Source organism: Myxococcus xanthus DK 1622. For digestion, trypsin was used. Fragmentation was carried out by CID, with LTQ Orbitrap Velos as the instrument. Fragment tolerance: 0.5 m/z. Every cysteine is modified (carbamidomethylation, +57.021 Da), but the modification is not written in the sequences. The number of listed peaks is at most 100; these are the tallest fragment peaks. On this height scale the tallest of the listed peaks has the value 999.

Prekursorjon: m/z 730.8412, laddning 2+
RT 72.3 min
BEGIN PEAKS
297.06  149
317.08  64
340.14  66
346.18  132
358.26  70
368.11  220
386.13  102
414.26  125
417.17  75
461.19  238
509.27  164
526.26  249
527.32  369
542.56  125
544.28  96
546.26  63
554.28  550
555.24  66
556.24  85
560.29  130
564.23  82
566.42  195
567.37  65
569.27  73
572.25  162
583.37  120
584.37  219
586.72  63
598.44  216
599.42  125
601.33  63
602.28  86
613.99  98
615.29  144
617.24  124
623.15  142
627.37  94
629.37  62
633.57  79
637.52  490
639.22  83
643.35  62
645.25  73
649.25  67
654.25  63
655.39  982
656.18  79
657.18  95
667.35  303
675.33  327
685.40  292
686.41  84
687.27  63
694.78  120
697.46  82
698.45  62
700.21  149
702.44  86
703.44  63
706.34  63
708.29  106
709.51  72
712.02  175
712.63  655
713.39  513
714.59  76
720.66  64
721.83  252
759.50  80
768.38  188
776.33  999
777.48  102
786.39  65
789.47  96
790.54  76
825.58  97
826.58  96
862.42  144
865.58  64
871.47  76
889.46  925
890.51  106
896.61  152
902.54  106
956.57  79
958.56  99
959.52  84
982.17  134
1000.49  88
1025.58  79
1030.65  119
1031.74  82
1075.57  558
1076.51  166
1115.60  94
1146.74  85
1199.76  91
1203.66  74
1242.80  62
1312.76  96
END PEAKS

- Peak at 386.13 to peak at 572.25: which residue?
  The gap is 186.12, which matches tryptophan (W), residue mass 186.08.

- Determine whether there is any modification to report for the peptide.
  No.

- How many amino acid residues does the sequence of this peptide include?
  It has 14 residues.

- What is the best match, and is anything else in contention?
  EGAGAWLTDVDGNR 99%

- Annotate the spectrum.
  297.06 → b4-H2O
346.18 → y3
358.26 → a5
368.11 → b5-H2O
386.13 → b5
461.19 → y4
544.28 → a6
554.28 → b6-H2O
560.29 → y5
572.25 → b6
602.28 → y11++
667.35 → b7-H2O
675.33 → y6
685.40 → b7
686.41 → b7 isotope
721.83 → p-H2O++
768.38 → b8-H2O
776.33 → y7
777.48 → y7 isotope
786.39 → b8
871.47 → y8-H2O
889.46 → y8
890.51 → y8 isotope
1000.49 → b10
1075.57 → y9
1076.51 → y9 isotope
1115.60 → b11
1203.66 → y11

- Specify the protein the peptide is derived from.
  Glutamate-1-semialdehyde 2,1-aminomutase (hemL, Q1DFA7), residues 40 to 53.

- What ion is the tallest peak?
  The peak at m/z 776.33 comes from y7, that is, the last 7 residues (TDVDGNR), charge 1+.

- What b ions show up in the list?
  b5, b6, b7, b8, b10 and b11.

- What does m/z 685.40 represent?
  The annotation at m/z 685.40 is b7, which stands for the first 7 residues (EGAGAWL), charge 1+.